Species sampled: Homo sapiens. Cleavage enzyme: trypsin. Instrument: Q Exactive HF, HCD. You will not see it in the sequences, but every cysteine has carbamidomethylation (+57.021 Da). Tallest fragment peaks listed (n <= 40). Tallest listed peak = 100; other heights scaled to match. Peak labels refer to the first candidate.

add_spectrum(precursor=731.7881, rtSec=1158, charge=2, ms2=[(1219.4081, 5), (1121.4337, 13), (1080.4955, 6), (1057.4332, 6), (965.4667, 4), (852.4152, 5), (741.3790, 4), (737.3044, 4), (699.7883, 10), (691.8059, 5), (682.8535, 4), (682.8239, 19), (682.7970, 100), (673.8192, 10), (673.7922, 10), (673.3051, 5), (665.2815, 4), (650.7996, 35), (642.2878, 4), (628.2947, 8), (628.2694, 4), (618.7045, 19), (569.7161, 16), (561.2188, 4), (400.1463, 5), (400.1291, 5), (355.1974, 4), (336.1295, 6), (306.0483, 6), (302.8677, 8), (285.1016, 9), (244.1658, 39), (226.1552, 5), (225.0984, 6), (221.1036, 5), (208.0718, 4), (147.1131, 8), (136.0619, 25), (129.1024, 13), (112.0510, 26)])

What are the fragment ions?
y1 +K = 147.1131, y2 +P = 244.1658, b2 +M(ox)H = 285.1016, b3 +D = 400.1291, b6 +SHL = 737.3044, b10 = 1219.4081, y1-H2O = 129.1024, y2-H2O = 226.1552, y3-H2O = 355.1974, y6-H3PO4 = 628.2947, y7-H3PO4 = 741.3790, y9-H3PO4 = 965.4667, y10-H3PO4 = 1080.4955, b2-CH4SO = 221.1036, b3-CH4SO = 336.1295, b6-CH4SO = 673.3051, b10-H3PO4 = 1121.4337, b10-H3PO4++ = 561.2188, precursor-H3PO4++ = 682.7970, precursor-CH4SO++ = 699.7883, int. SH = 225.0984

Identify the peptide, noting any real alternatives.
M(ox)HDSHLGS(ph)EEPK
Probability: 0.99
Not ruled out: none in contention